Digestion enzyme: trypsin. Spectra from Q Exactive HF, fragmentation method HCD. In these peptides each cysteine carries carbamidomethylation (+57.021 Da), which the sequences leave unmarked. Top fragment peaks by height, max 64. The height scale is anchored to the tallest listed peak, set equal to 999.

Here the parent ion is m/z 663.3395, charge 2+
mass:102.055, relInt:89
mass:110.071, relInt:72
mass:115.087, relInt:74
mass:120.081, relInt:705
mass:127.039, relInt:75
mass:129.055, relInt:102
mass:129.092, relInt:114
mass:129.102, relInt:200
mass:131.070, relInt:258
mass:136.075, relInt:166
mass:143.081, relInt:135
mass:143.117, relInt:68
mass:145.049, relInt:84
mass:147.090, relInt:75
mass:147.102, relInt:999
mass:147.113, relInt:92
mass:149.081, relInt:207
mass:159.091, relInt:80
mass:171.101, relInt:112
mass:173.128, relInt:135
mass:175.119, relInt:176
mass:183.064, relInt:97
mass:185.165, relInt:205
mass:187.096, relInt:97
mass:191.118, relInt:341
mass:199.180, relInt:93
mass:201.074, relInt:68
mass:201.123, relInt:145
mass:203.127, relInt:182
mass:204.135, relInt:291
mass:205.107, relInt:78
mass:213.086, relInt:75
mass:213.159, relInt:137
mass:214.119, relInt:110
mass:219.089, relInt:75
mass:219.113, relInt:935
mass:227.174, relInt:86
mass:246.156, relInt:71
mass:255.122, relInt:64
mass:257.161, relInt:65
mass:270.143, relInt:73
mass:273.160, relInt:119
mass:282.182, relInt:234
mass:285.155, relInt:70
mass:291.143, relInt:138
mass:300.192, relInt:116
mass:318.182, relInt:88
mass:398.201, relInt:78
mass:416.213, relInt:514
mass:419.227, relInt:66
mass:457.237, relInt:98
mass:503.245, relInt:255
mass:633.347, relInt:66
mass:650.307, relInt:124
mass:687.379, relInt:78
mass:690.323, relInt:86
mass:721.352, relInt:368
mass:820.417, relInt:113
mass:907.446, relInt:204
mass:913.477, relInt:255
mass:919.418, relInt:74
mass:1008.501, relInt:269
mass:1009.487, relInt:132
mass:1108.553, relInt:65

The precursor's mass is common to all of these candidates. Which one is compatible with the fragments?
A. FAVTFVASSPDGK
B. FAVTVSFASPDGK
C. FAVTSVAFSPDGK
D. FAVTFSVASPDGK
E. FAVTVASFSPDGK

C, namely FAVTSVAFSPDGK. The number of matched b and y ions is 9 for A, 10 for B, 12 for C, 9 for D and 10 for E.

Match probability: 99%
What each peak is:
| m/z | ion |
|---|---|
| 120.08 | Imm-F |
| 129.10 | y1-H2O |
| 147.11 | y1 |
| 173.13 | internal-VT-CO |
| 191.12 | a2 |
| 201.12 | internal-VT |
| 204.14 | y2 |
| 213.09 | internal-PD |
| 219.11 | b2 |
| 318.18 | b3 |
| 398.20 | y4-H2O |
| 416.21 | y4 |
| 419.23 | b4 |
| 503.25 | y5 |
| 650.31 | y6 |
| 721.35 | y7 |
| 820.42 | y8 |
| 907.45 | y9 |
| 1008.50 | y10 |